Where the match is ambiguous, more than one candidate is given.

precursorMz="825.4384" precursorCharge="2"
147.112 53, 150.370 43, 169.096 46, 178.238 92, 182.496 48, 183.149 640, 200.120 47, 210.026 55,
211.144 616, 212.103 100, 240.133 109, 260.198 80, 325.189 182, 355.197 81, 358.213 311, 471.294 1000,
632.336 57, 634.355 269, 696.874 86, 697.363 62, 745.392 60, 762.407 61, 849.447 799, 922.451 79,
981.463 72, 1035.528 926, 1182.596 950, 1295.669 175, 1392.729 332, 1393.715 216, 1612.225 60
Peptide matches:
- GSIPLFWSQYPNIK [0.99]
Modified residues: none
Formula: C80H116N18O20
Calculated monoisotopic mass: 1648.8613 Da
Precursor error: +0.6 ppm
Matched intensity: 89%
Bond coverage: 10 of 13
Neutral mass: 1648.862 Da
Identified fragments: {"y1": 147.11, "internal IP-CO": 183.15, "internal IP": 211.14, "internal PN": 212.10, "b3-H2O": 240.13, "y2": 260.20, "internal PNI": 325.19, "b4": 355.20, "internal PLF": 358.21, "y4": 471.29, "y5": 634.36, "y11(2+)": 696.87, "y6-NH3": 745.39, "y6": 762.41, "y7": 849.45, "y8": 1035.53, "y9": 1182.60, "y10": 1295.67, "y11": 1392.73}

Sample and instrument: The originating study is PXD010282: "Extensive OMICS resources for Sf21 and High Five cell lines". Species listed for the study: Spodoptera frugiperda and Trichoplusia ni. Experimental condition: strain: High Five; material: cells; extract: tryptic peptides, high pH reversed-phase prefractionated; method: MaxQuant Andromeda peak list, HCD FTMS. The peptides come from proteins digested with trypsin. Multiply charged fragments may be listed at their singly charged m/z, since the data were charge-deconvoluted.